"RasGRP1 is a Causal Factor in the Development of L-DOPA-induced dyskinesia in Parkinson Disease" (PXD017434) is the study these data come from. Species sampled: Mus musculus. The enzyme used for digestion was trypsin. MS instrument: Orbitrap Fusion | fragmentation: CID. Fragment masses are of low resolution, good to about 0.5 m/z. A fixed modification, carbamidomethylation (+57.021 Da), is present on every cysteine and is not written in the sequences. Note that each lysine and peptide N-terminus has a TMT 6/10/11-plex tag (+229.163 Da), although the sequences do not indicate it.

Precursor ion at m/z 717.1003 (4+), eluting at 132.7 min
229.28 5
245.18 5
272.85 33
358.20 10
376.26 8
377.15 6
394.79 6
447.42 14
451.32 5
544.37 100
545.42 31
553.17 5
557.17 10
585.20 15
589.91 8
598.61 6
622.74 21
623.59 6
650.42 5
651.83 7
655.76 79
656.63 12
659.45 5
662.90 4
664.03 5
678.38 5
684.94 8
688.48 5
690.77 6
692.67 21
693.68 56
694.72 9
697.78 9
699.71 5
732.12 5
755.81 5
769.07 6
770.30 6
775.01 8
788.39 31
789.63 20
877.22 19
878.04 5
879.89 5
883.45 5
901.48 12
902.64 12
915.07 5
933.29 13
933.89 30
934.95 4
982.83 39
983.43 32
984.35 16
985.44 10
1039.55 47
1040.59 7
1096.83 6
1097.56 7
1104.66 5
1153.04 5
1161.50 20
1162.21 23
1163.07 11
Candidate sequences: {"GSAEGS[+79.9663]S[+79.9663]DEEGKLVIDEPAK": "60%", "GS[+79.9663]AEGSS[+79.9663]DEEGKLVIDEPAK": "20%", "GS[+79.9663]AEGS[+79.9663]SDEEGKLVIDEPAK": "15%"}
Organism: Mus musculus; Neutral mass: 2864.372 Da
Fragment matches, taking the likeliest candidate: 376.26 = y1; 447.42 = y2; 544.37 = y3; 272.85 = y3++; 788.39 = y5; 394.79 = y5++; 901.48 = y6; 451.32 = y6++; 877.22 = b12++; 933.29 = b13++; 982.83 = b14++; 1039.55 = b15++; 358.20 = y1-H2O; 883.45 = y6-H2O; 1161.50 = b17++ or b18-H3PO4++; 692.67 = prec-H3PO4++++; 545.42 = y3 iso1